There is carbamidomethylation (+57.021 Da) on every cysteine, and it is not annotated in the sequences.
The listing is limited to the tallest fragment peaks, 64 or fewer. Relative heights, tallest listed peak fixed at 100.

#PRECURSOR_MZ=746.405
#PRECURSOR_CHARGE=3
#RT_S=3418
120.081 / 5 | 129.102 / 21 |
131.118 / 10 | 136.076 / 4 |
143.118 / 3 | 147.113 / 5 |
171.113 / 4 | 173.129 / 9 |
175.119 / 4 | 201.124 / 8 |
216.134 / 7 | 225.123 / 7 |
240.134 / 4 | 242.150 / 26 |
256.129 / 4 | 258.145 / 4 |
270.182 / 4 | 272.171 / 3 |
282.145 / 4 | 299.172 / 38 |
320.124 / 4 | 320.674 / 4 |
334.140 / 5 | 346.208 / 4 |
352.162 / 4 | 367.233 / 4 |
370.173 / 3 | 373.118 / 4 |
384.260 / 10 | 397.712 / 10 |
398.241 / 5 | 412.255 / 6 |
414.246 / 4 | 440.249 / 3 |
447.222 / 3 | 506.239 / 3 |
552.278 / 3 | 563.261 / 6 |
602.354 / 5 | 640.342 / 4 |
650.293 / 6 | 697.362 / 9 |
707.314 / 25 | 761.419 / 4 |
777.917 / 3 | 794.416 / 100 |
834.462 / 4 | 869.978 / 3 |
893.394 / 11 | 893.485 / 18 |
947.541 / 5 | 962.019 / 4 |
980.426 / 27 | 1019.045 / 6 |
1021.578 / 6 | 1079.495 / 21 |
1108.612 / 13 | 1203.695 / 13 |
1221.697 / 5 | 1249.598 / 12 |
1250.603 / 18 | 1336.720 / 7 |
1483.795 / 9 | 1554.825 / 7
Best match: LSGGPSALAFDLSKVPGPEAAPR
Assignment confidence: 0.99
Close rivals: nothing close
Elemental formula: C100H161N27O31 | Intensity explained: 49% | Source protein: Protein PAXX (PAXX, Q9BUH6) | Residues: 98-120 | Organism: Homo sapiens | Precursor neutral mass: 2236.193 Da
Ion assignments:
- 120.081: immonium F
- 173.129: a2
- 175.119: y1
- 201.124: b2
- 216.134: int(SK)
- 240.134: b3-H2O
- 256.129: int(PSA)
- 258.145: b3
- 272.171: y2
- 320.674: y6(2+)
- 334.140: int(AFD)
- 397.712: y8(2+)
- 412.255: int(SKVP)
- 414.246: y4
- 440.249: int(PSALA)
- 447.222: int(LAFD)
- 552.278: b7-H2O
- 640.342: y6
- 697.362: y7
- 777.917: y15(2+)
- 794.416: y8
- 834.462: y16(2+)
- 869.978: y17(2+)
- 893.485: y9
- 962.019: y19(2+)
- 1019.045: y21(2+)
- 1021.578: y10
- 1108.612: y11
- 1203.695: y12-H2O
- 1221.697: y12
- 1336.720: y13
- 1483.795: y14
- 1554.825: y15

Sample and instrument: The origin of the sample is Homo sapiens. Precursor fragmentation: HCD.